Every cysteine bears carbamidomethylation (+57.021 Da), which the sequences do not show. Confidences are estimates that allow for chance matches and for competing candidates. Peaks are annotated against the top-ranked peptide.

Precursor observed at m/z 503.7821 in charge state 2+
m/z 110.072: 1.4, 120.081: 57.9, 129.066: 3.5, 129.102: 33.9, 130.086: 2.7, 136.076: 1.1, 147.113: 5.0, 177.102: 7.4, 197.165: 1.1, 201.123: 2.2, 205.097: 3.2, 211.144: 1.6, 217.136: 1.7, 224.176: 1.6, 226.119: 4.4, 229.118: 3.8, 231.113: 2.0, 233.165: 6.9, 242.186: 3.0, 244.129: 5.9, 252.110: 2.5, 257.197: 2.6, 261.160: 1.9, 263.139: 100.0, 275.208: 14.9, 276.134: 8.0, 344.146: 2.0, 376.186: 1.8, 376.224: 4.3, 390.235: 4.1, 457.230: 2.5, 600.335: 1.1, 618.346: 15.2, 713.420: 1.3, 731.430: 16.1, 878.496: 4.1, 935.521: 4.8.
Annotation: y1 +K = 147.113 | y2 +K = 275.208 | y3 +D = 390.235 | y5 +DL = 618.346 | y6 +L = 731.430 | y7 +F = 878.496 | y8 +G = 935.521 | b2 +AG = 129.066 | b3 +F = 276.134 | y1-H2O = 129.102 | y1-NH3 = 130.086 | y2-H2O = 257.197 | y5-H2O = 600.335 | y6-H2O = 713.420 | int(GF-CO) = 177.102 | int(LD-CO) = 201.123 | int(GF) = 205.097 | int(LD) = 229.118 | int(FL-CO) = 233.165 | int(DK) = 244.129 | int(FL) = 261.160 | int(DLD) = 344.146 | int(FLD) = 376.186 | int(LDLD) = 457.230 | immonium F = 120.081
Peptide candidates:
* AGFLDLDKK, probability 99%
Elemental formula: C46H75N11O14; Calculated mass: 1005.5495 Da; Residues whose order the peaks leave open: D5-L6

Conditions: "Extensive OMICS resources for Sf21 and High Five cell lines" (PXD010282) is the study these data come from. The study's record names Spodoptera frugiperda and Trichoplusia ni. Sample conditions: strain: Sf21; material: cells; extract: tryptic peptides, high pH reversed-phase prefractionated; method: MaxQuant Andromeda peak list, HCD FTMS. Proteins were proteolysed with trypsin. Processing: isotope clusters collapsed and converted to charge 1; other peaks left as measured.